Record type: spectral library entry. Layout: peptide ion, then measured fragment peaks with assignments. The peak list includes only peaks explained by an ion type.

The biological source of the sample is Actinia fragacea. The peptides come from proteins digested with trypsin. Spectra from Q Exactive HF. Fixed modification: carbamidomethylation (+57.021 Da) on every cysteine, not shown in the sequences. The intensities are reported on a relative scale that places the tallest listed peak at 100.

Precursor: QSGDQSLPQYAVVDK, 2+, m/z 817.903
101.071 <8>[a1+] 129.102 <9>[y1-H2O+] 130.086 <6>[y1-NH3+] 136.075 <7>[Imm-Y] 147.112 <13>[y1+]
188.103 <6>[a2+] 198.087 <9>[b2-H2O+] 199.071 <5>[b2-NH3+] 216.097 <13>[b2+] 226.118 <9>[int(PQ)]
244.092 <4>[int(DQ)] 262.139 <16>[y2+] 361.207 <17>[y3+] 370.134 <13>[b4-H2O+] 371.118 <19>[b4-NH3+]
388.145 <17>[b4+] 389.179 <6>[int(PQY)] 460.217 <11>[int(PQYA)] 460.275 <11>[y4+] 499.176 <9>[b5-NH3+]
531.309 <11>[y5+] 559.285 <16>[int(PQYAV)] 585.222 <6>[b6-H2O+] 586.210 <13>[b6-NH3+] 658.352 <8>[int(PQYAVV)]
694.370 <8>[y6+] 698.309 <13>[b7-H2O+] 808.897 <23>[p-H2O++] 919.485 <100>[y8+] 1032.568 <15>[y9+]
1119.591 <16>[y10+] 1247.662 <6>[y11+] 1419.703 <4>[y13+]
Confidence: 99%

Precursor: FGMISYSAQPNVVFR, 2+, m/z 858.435
104.053 <57>[Imm-M] 120.080 <28>[Imm-F] 136.075 <25>[Imm-Y] 175.118 <17>[y1+] 205.096 <19>[b2+]
251.102 <5>[int(SY)] 308.142 <5>[a3+] 322.186 <8>[y2+] 336.137 <41>[b3+] 421.224 <13>[a4+]
421.254 <8>[y3+] 449.223 <5>[b4+] 731.417 <72>[y6+] 930.509 <34>[y8+] 1017.543 <68>[y9+]
1180.610 <51>[y10+] 1249.619 <7>[y11-H2O+] 1267.640 <100>[y11+] 1380.736 <9>[y12+]
Confidence: 99%

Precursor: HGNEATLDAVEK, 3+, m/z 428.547
102.055 <17>[Imm-E] 110.071 <57>[Imm-H] 129.102 <100>[y1-H2O+] 130.086 <37>[y1-NH3+] 147.112 <53>[y1+]
195.087 <14>[b2+] 258.144 <25>[y2-H2O+] 276.155 <25>[y2+] 286.139 <11>[int(DAV)] 291.119 <14>[b3-H2O+]
300.155 <11>[int(LDA)] 309.130 <15>[b3+] 330.165 <9>[int(TLD)] 375.222 <12>[y3+] 410.681 <9>[b8-H2O++]
438.172 <64>[b4+] 446.260 <17>[y4+] 509.209 <26>[b5+] 561.286 <45>[y5+] 592.245 <19>[b6-H2O+]
610.255 <11>[b6+] 674.371 <18>[y6+] 775.414 <15>[y7+]
Confidence: 99%

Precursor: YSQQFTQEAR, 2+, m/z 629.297
101.071 <51>[Imm-Q] 120.080 <11>[Imm-F] 136.075 <86>[Imm-Y] 175.118 <25>[y1+] 198.086 <9>[int(SQ-H2O)]
216.097 <19>[int(SQ)] 223.107 <28>[a2+] 246.155 <36>[y2+] 251.101 <11>[b2+] 257.123 <14>[int(QQ)]
344.156 <8>[int(SQQ)] 361.148 <16>[b3-H2O+] 375.197 <19>[y3+] 379.160 <7>[b3+] 495.242 <36>[y8-H2O++]
503.255 <29>[y4+] 604.302 <68>[y5+] 751.369 <100>[y6+] 862.399 <20>[y7-NH3+] 879.428 <84>[y7+]
990.459 <21>[y8-NH3+] 1007.485 <26>[y8+] 1077.495 <7>[y9-NH3+] 1094.521 <22>[y9+]
Confidence: 99%